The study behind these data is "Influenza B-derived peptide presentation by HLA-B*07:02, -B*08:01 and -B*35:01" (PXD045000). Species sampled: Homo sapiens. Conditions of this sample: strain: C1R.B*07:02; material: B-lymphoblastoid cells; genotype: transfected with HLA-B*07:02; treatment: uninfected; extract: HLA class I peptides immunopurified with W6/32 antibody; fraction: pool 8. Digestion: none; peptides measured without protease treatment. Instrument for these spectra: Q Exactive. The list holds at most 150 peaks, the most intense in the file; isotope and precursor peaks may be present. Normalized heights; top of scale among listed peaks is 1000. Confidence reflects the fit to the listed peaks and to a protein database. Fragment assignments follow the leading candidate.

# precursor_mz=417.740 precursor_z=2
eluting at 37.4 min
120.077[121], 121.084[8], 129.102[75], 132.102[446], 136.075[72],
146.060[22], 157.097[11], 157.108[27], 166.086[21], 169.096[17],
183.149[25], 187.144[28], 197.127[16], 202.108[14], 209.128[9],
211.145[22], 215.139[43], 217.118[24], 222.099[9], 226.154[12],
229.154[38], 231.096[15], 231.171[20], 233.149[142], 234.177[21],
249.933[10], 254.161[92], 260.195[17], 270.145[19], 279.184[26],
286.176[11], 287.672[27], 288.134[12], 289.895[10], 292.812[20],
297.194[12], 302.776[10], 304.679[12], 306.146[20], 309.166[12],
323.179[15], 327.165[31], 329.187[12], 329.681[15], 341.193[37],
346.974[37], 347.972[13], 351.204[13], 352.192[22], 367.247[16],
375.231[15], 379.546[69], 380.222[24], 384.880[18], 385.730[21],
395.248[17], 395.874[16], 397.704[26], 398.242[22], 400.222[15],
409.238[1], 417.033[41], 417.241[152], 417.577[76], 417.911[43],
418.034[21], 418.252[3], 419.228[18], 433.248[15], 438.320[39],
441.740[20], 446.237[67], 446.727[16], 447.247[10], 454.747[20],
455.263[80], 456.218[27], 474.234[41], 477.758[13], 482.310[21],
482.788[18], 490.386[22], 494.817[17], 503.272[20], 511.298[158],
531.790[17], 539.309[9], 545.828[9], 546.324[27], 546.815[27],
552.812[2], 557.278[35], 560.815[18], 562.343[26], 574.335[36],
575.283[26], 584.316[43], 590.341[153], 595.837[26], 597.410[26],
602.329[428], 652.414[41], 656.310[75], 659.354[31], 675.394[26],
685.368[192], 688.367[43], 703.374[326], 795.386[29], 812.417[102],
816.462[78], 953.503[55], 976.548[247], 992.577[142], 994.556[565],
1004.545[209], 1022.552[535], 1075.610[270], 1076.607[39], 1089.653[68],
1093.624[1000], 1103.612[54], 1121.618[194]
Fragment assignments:
132.102 y1 +L
233.149 y2 +T
380.222 y3 +F
226.154 b2 +KP
297.194 b3 +A
398.242 b4 +T
455.263 b5 +G
602.329 b6 +F
703.374 b7 +T
352.192 b7^2+
215.139 y2-18
419.228 y4-18
688.367 y7-18
209.128 b2-17
279.184 b3-18
584.316 b6-18
685.368 b7-18
574.335 a6
270.145 int PAT
288.134 int TGF-18
306.146 int TGF
327.165 int PATG
474.234 int PATGF
575.283 int PATGFT
Putative IDs: {"KPATGFTL": "99%"}
Modifications: none
Molecular formula: C39H63N9O11
Monoisotopic mass: 833.4647 Da
Backbone bonds with an ion: 6 of 7
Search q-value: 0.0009
Order not fixed by the main ion series: K1-P2